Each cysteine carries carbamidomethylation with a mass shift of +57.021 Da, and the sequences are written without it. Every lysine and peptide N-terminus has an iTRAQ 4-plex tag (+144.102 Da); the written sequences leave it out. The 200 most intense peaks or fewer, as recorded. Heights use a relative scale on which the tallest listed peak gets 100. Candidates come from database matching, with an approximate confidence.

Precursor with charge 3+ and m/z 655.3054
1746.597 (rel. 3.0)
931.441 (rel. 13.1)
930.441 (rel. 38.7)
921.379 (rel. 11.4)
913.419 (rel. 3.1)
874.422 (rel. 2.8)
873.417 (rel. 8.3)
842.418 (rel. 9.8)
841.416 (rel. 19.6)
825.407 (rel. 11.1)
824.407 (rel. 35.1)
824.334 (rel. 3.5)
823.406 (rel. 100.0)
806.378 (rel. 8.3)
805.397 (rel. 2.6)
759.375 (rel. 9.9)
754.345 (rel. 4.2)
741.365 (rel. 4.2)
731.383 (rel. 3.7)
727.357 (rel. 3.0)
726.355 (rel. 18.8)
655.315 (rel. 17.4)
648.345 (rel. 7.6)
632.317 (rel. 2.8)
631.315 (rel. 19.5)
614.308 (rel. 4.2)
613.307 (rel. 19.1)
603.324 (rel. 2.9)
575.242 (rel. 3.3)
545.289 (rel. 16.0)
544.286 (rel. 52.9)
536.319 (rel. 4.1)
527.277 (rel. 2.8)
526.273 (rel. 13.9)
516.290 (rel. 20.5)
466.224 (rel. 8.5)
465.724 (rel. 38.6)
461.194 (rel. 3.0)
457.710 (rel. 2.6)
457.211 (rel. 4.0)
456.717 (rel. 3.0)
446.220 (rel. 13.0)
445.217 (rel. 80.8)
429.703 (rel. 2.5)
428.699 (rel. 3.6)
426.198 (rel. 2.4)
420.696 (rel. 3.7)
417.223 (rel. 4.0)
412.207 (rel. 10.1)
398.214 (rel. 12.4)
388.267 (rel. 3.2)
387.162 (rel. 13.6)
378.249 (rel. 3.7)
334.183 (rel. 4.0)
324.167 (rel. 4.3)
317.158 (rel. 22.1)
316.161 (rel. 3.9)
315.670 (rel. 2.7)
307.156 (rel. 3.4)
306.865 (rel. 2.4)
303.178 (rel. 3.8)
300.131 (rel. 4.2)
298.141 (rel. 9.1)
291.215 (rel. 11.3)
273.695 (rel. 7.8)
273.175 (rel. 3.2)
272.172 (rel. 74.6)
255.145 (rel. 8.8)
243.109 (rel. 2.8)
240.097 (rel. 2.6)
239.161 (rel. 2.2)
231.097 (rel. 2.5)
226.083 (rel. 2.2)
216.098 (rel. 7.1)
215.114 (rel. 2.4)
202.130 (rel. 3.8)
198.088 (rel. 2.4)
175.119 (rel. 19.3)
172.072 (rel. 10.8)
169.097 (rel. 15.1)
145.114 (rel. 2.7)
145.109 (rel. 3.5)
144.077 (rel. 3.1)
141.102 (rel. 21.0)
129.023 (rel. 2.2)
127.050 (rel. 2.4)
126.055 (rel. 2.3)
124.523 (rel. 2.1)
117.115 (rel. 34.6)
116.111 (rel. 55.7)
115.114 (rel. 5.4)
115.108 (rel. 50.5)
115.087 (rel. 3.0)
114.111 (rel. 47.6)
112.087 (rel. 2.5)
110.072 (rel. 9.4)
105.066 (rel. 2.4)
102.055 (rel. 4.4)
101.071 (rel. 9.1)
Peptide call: GDQVSQNGLPAEQGS(ph)PR
How sure: very strong
Precursor mass error: +1.3 ppm
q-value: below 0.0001
Source protein: Spectrin beta chain, non-erythrocytic 1 (Sptbn1, Q62261)
Protein's organism: Mus musculus
Peaks accounted for: Imm-Q at 101.071, Imm-E at 102.055, Imm-R-NH3 at 112.087, reporter ion at 114.111, reporter ion at 115.108, reporter ion at 115.114, reporter ion at 116.111, reporter ion at 117.115, int(PA-CO) at 141.102, int(NG-CO) at 144.077, whole tag at 145.109, int(PA) at 169.097, int(NG) at 172.072, y1 at 175.119, int(SQ-H2O) at 198.088, b1 at 202.130, int(QN-CO) at 215.114, int(SQ) at 216.098, int(QN) at 243.109, y2-NH3 at 255.145, y2 at 272.172, y2 M+1 at 273.175, int(PAE) at 298.141, int(QNG) at 300.131, b2 at 317.158, int(SQNG) at 387.162, y4-H3PO4 at 398.214, y8-H3PO4²⁺ at 412.207, a3 at 417.223, int(PAEQ) at 426.198, b3 at 445.217, b3 M+1 at 446.220, y8²⁺ at 461.194, a4 at 516.290, b4-H2O at 526.273, b4-H2O M+1 at 527.277, b4 at 544.286, b4 M+1 at 545.289, a5 at 603.324, b5-H2O at 613.307, b5-H2O M+1 at 614.308, b5 at 631.315, b5 M+1 at 632.317, y7-H3PO4 at 726.355, y7-H3PO4 M+1 at 727.357, a6 at 731.383, b6-H2O at 741.365, b6 at 759.375, y8-H3PO4 at 823.406, y7 at 824.334, y8-H3PO4 M+1 at 824.407, y8-H3PO4 M+2 at 825.407, b7 at 873.417, b7 M+1 at 874.422, b8-NH3 at 913.419, y8 at 921.379, b8 at 930.441, b8 M+1 at 931.441

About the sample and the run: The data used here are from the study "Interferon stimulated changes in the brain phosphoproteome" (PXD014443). Sample origin: Mus musculus. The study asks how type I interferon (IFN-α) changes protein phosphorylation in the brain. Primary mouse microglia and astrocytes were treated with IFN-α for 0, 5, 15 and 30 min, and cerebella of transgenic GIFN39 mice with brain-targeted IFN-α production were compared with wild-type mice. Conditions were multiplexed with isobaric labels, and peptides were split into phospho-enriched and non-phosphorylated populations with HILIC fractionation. Conditions of this sample: material: primary astrocytes; extract: singly phosphorylated peptides; fraction: 2. Proteins were subjected to digestion with trypsin. Acquisition was done on Q Exactive.